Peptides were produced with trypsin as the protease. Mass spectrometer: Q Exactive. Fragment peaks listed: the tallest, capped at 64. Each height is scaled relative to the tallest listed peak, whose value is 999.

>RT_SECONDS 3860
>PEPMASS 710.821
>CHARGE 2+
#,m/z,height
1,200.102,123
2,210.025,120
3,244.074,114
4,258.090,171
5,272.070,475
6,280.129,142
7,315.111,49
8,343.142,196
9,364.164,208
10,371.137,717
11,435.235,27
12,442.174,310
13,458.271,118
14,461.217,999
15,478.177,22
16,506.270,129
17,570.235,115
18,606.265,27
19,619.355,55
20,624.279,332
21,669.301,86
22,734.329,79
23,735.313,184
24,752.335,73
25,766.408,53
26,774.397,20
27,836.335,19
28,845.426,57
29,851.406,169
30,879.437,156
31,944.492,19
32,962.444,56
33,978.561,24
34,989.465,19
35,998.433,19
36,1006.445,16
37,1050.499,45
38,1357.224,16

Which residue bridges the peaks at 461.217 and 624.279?
Gap: 163.062 | Match: tyrosine (Y) | Residue mass: 163.063

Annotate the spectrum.
200.102: int(AQ), 244.074: a2, 258.090: int(PC[Carbamidomethyl]), 272.070: b2, 315.111: int(PC[Carbamidomethyl]G), 343.142: a3, 364.164: y3, 371.137: b3, 442.174: b4, 461.217: y4, 478.177: int(YPC[Carbamidomethyl]G), 570.235: b5, 624.279: y5, 669.301: b6, 735.313: y6-NH3, 752.335: y6, 851.406: y7, 962.444: y8-NH3, 1050.499: y9

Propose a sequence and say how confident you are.
[Gln->pyro-Glu]-QC[Carbamidomethyl]VAQVQYPC[Carbamidomethyl]GK, probability 99%

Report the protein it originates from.
Coagulation factor VIIi (f7i, A0ABM3D8P3), residues 162 to 173.

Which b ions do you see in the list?
b2, b3, b4, b5 and b6.